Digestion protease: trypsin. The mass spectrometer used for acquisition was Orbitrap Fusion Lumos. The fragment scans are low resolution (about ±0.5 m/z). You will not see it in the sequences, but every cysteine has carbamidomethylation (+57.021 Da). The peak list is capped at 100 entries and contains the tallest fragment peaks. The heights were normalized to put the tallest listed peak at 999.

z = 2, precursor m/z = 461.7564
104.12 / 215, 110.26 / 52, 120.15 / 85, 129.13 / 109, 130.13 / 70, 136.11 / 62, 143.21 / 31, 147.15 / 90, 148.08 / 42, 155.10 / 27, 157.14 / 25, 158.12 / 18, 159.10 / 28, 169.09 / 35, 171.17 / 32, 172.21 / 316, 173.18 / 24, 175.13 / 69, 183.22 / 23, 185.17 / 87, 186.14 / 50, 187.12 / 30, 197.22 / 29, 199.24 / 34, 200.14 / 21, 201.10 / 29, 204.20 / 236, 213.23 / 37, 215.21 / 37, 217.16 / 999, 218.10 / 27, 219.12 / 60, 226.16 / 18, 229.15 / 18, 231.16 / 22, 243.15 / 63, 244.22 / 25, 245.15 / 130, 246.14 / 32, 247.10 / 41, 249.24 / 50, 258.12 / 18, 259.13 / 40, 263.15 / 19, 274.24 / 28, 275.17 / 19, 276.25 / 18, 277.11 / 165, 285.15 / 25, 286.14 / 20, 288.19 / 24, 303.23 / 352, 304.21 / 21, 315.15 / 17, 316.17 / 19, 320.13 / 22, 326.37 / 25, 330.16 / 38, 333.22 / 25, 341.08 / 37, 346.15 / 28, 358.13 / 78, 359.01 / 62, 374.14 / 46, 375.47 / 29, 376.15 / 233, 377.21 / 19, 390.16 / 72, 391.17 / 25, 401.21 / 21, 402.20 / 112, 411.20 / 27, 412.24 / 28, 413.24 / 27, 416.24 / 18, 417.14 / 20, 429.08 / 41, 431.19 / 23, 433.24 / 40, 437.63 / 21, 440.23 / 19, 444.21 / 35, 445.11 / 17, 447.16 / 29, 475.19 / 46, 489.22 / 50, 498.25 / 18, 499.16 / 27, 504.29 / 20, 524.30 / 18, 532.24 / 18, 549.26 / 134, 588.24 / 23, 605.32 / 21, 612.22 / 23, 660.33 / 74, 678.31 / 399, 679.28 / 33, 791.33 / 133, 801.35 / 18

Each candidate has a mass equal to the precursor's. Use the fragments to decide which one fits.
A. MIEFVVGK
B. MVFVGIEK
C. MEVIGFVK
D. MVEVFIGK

Answer: A

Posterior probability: 99%
Fragment assignments:
* 217.16 = a2
* 678.31 = y6
* 303.23 = y3
* 204.20 = y2
* 549.26 = y5
* 791.33 = y7
* 245.15 = b2
* 402.20 = y4
* 129.13 = y1-H2O
* 147.15 = y1
* 120.15 = immonium F
* 660.33 = y6-H2O
* 374.14 = b3
* 679.28 = y6 M+1
* 346.15 = a3